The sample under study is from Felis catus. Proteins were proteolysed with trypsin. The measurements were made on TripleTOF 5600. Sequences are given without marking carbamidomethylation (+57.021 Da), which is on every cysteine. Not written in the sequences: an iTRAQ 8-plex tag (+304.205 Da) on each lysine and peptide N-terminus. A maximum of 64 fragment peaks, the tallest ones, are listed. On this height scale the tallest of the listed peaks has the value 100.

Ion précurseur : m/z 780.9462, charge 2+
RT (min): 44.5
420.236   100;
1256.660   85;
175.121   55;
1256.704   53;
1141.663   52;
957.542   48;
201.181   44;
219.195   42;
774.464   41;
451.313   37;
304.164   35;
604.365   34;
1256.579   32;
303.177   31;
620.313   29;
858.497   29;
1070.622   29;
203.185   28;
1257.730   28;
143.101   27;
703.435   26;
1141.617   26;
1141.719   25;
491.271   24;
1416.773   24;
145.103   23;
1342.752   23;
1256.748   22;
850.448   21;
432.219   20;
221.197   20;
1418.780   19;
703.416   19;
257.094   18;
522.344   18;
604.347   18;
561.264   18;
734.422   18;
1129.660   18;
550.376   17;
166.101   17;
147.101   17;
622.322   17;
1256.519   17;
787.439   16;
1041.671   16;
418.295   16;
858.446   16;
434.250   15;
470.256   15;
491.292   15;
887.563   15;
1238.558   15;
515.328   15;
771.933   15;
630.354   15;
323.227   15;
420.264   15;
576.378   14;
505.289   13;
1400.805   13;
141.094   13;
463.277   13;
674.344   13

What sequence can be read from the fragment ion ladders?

The precursor has m/z 780.9462 and charge 2+, which gives a neutral mass of 1559.878 Da.

Series: y; read from: C-terminus; start: water plus a proton (19.018):
y1 175.121: +156.103 = R
y2 303.177: +128.056 = Q
y3 432.219: +129.042 = E
y4 561.264: +129.045 = E
y5 674.344: +113.080 = L/I
y6 787.439: +113.095 = L/I
y8 957.542: +170.103 = perhaps A + V, or G + L/I (order unknown)
y9 1070.622: +113.080 = L/I
y10 1141.663: +71.041 = A
Difference between MH+ and the last y ion: 419.22 = D with the terminal +304.21

For the b series, read from the N-terminus and start from a proton (1.007):
b1 420.236: +419.229 = D with the terminal +304.21
b2 491.271: +71.035 = A
b3 604.365: +113.094 = L/I
b4 703.435: +99.070 = V
b5 774.464: +71.029 = A
b6 887.563: +113.099 = L/I

Matched to DALVALLEEQR, 1559.883 Da calc. These steps cannot tell L from I.

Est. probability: 99%
Fragment ions:
175.121	y1
303.177	y2
432.219	y3
561.264	y4
674.344	y5
787.439	y6
957.542	y8
1070.622	y9
1141.663	y10
420.236	b1
491.271	b2
604.365	b3
703.435	b4
774.464	b5
887.563	b6
1129.660	b8
463.277	a2
771.933	precursor-H2O++